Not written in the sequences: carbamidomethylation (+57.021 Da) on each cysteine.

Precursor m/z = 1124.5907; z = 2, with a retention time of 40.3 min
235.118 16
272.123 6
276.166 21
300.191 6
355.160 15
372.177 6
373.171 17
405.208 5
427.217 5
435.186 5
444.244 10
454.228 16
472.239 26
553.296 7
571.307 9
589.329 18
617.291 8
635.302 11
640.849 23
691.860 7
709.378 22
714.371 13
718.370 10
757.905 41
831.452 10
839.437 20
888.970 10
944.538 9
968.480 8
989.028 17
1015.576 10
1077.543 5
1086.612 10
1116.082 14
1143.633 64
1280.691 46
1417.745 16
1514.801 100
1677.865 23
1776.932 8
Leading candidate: VGDTVVYPHHGAALIEAIETR (very strong)
Modified residues: none
Intensity explained: 87%
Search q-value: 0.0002
Species: Mycolicibacterium smegmatis
Measured neutral mass: 2247.167 Da
Peak annotations:
- 1514.80: y14
- 1143.63: y11
- 1280.69: y12
- 757.91: y14^2
- 472.24: b5
- 640.85: y12^2
- 1677.87: y15
- 276.17: y2
- 839.44: y15^2
- 589.33: y5
- 989.03: y18^2
- 373.17: b4
- 454.23: b5-18
- 235.12: int(PH)
- 355.16: b4-18
- 1116.08: precursor-17^2
- 1086.61: y10
- 1015.58: y9
- 718.37: y6
- 888.97: y16^2
- 444.24: a5
- 831.45: y7
- 944.54: y8
- 571.31: b6
- 968.48: b9
- 1776.93: y16
- 553.30: b6-18
- 300.19: int(TVV)
- 272.12: b3
- 372.18: int(PHH)
- 405.21: y3

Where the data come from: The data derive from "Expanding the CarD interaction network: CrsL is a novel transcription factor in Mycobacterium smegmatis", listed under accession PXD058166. This sample is of Mycolicibacterium smegmatis origin. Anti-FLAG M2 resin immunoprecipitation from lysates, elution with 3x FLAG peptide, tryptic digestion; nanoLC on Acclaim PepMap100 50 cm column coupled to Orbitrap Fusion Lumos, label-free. Experimental condition: material: cells; genotype: CarD-FLAG; treatment: anhydrotetracycline induction; dose: 1 ng/mL anhydrotetracycline; time: exponential phase (6 h); medium: Middlebrook 7H9 with 0.2% glycerol and 0.05% Tween 80; extract: anti-FLAG immunoprecipitation eluate. The protease used was trypsin. These are HCD spectra acquired on Orbitrap Fusion Lumos.